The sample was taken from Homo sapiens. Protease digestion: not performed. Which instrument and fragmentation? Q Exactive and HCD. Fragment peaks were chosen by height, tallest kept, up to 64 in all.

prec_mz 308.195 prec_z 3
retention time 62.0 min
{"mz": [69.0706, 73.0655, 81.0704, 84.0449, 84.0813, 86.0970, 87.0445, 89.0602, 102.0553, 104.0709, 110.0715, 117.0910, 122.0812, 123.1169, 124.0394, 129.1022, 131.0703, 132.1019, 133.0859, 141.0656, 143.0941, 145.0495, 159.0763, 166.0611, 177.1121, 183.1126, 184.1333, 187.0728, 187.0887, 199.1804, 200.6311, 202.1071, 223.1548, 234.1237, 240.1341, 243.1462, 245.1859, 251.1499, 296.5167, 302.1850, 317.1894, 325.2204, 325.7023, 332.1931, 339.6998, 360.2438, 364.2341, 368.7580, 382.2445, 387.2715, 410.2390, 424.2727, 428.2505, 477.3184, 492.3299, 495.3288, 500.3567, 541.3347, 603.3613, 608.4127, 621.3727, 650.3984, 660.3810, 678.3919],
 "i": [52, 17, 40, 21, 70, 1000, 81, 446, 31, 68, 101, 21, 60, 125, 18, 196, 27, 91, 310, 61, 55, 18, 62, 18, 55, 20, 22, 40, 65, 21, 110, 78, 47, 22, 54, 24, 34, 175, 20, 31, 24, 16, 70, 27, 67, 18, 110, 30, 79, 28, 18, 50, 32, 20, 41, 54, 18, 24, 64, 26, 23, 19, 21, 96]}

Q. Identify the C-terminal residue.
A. The residue is leucine or isoleucine (L/I).

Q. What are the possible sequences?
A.
1. GEKILHIL - confident, 99%

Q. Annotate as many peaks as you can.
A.
m/z 132.1019: y1
m/z 245.1859: y2
m/z 382.2445: y3
m/z 495.3288: y4
m/z 608.4127: y5
m/z 368.7580: y6++
m/z 187.0728: b2
m/z 428.2505: b4
m/z 541.3347: b5
m/z 678.3919: b6
m/z 339.6998: b6++
m/z 364.2341: y3-H2O
m/z 477.3184: y4-H2O
m/z 360.2438: y6-NH3++
m/z 424.2727: y7-H2O++
m/z 410.2390: b4-H2O
m/z 660.3810: b6-H2O
m/z 159.0763: a2
m/z 650.3984: a6
m/z 492.3299: int(KILH)
m/z 84.0449: imm E-H2O
m/z 84.0813: imm K-NH3
m/z 86.0970: imm L/I
m/z 102.0553: imm E
m/z 110.0715: imm H

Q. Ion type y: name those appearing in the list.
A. y1, y2, y3, y4, y5 and y6.

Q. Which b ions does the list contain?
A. b2, b4, b5 and b6.

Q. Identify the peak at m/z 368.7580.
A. For m/z 368.7580, the assignment is y6++: the last 6 residues (KILHIL), charge 2+.